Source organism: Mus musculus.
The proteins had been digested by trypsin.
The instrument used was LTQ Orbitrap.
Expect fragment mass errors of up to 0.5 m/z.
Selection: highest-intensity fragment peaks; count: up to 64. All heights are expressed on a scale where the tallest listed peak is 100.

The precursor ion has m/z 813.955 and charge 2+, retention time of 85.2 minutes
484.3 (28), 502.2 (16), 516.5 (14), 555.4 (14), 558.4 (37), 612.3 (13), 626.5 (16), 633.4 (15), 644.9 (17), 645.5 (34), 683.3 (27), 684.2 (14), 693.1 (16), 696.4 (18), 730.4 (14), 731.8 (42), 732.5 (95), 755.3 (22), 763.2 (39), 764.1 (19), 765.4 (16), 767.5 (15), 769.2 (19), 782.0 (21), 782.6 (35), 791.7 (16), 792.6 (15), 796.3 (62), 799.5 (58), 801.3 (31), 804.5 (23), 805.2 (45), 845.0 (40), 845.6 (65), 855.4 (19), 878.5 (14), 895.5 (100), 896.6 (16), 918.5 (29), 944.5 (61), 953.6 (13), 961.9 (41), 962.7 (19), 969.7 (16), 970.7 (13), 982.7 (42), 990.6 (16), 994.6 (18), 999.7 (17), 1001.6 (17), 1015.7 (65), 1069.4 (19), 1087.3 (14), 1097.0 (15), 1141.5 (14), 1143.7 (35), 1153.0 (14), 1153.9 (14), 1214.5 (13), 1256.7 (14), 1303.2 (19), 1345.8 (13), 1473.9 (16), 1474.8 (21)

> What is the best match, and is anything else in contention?
LEQLQAVLSSYLEK(+6.02) (confidence 0.99)

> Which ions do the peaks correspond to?
484.3 (b4), 558.4 (y4), 612.3 (b5), 645.5 (y5), 683.3 (b6), 684.2 (b6 isotope), 693.1 (y12^2+), 732.5 (y6), 782.6 (b7), 805.2 (prec-18^2+), 845.6 (y7), 878.5 (b8-17), 895.5 (b8), 896.6 (b8 isotope), 944.5 (y8), 982.7 (b9), 1015.7 (y9), 1069.4 (b10), 1143.7 (y10), 1256.7 (y11), 1345.8 (b12), 1474.8 (b13)

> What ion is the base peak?
Peak at m/z 895.5, assigned b8: the first 8 residues (LEQLQAVL), charge 1+.

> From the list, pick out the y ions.
y4, y5, y6, y7, y8, y9, y10, y11 and y12.

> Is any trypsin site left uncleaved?
Zero.

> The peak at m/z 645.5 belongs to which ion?
Peak m/z 645.5 -> y5: the last 5 residues (SYLEK), charge 1+.